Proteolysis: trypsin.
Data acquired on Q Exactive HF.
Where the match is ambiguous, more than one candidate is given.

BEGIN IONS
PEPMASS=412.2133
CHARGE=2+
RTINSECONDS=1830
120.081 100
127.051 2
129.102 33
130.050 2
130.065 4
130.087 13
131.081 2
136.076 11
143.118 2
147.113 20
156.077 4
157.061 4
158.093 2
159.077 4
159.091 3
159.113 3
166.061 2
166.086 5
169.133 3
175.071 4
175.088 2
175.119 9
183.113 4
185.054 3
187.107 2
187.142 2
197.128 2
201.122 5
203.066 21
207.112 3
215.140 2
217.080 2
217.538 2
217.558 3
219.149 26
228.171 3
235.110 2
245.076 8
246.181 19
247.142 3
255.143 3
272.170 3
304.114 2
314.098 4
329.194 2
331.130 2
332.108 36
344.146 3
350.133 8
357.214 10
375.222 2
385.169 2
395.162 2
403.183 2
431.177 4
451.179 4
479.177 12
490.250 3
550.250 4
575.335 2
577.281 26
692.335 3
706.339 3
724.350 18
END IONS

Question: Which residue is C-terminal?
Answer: The residue is lysine (K).

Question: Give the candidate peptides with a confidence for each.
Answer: VFSDEVK, probability 0.99

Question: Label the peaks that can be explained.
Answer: {"immonium F": 120.081, "y1-H2O": 129.102, "y1-NH3": 130.087, "y1": 147.113, "int SD-CO": 175.071, "int SD-H2O": 185.054, "int SD": 203.066, "int DE-CO": 217.080, "a2": 219.149, "y2-H2O": 228.171, "int DE": 245.076, "y2": 246.181, "b2": 247.142, "int SDE-H2O": 314.098, "int SDE": 332.108, "int DEV": 344.146, "int FSD": 350.133, "y3-H2O": 357.214, "y3": 375.222, "int SDEV": 431.177, "int FSDE": 479.177, "y4": 490.250, "y5": 577.281, "y6-H2O": 706.339, "y6": 724.350}

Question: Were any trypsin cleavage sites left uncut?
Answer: None were missed.

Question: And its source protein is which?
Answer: Uncharacterized protein (ALT_7902, A0AAN4TDK9, Aspergillus lentulus), residues 166 to 172 (other genes whose proteins hold it: 2).

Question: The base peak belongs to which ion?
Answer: The identity of the m/z 120.081 peak is immonium F: the immonium ion of phenylalanine.